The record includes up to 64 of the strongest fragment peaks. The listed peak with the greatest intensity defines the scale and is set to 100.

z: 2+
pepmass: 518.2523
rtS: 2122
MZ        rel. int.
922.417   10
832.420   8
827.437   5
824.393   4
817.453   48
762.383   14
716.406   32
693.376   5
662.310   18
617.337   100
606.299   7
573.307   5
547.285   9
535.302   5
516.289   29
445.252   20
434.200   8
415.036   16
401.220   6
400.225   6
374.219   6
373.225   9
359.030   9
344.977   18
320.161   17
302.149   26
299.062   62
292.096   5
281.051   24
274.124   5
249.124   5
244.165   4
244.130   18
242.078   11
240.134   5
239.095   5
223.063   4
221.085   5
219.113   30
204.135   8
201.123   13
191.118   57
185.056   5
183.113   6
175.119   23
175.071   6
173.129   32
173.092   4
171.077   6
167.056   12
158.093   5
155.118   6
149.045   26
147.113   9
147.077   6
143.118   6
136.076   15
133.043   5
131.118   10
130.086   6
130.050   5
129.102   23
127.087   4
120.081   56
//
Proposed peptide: IC[Carbamidomethyl]GVC[Carbamidomethyl]EIGK, 0.90
Mods: carbamidomethylation on C2 and carbamidomethylation on C5; Elemental formula: C42H74N12O14S2; Calculated mass: 1034.4889 Da; Mass error: +1.1 ppm; Share of listed intensity explained: 9%; Cleavages seen: 5 of 8; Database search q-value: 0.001; Neutral mass: 1034.490 Da
Labelled peaks:
129.102: y1-H2O
130.086: y1-NH3
133.043: Imm-C(cam)
147.113: y1
204.135: y2
274.124: b2
606.299: y5
762.383: y7
922.417: y8

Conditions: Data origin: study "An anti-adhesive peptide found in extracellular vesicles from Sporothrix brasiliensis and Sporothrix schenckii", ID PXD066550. Species sampled: Sporothrix sp. Digestion: trypsin. Precursors were fragmented using HCD; instrument: Orbitrap Exploris 480.